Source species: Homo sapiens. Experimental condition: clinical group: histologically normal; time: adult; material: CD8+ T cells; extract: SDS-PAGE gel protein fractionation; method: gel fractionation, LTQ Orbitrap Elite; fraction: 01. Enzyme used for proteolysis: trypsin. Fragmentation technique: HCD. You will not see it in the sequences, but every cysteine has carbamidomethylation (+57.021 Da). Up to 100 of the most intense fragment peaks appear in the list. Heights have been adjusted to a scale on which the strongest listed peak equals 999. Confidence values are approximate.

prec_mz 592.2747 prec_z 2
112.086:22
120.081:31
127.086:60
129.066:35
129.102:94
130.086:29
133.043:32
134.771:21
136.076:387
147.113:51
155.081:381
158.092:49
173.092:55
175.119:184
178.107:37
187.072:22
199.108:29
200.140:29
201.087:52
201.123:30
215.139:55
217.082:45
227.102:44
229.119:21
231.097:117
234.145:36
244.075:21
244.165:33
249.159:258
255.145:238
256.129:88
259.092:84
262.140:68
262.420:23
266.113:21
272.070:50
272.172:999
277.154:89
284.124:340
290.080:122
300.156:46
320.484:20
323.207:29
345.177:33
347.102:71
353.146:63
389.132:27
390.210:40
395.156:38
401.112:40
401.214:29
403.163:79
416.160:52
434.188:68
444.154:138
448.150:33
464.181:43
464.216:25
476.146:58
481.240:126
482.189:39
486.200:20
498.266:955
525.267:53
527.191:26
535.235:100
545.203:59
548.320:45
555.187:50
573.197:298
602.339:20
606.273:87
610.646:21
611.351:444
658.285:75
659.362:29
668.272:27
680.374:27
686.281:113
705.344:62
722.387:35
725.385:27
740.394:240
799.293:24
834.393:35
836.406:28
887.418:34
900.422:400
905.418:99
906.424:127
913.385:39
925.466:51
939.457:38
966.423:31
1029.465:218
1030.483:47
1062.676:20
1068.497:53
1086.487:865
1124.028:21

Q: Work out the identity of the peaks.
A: {"112.086": "Imm-R-17", "127.086": "a2", "133.043": "Imm-C(cam)", "155.081": "b2", "158.092": "y1-17", "175.119": "y1", "187.072": "GQ(deam) internal", "199.108": "PE-28 internal", "227.102": "PE internal", "255.145": "y2-17", "256.129": "a3", "266.113": "b3-18", "272.172": "y2", "284.124": "b3", "290.080": "Q(deam)C internal", "347.102": "GQ(deam)C internal", "401.214": "y3", "403.163": "CEI internal", "416.160": "a4", "444.154": "b4", "476.146": "GQ(deam)CE internal", "481.240": "y4-17", "498.266": "y4", "535.235": "y9-17^2", "545.203": "a5", "555.187": "b5-18", "573.197": "b5", "611.351": "y5", "658.285": "a6", "668.272": "b6-18", "686.281": "b6", "722.387": "y6-18", "740.394": "y6", "900.422": "y7", "1029.465": "y8", "1086.487": "y9"}

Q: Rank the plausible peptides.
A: PGQ(deam)CEIPEPR (almost certain)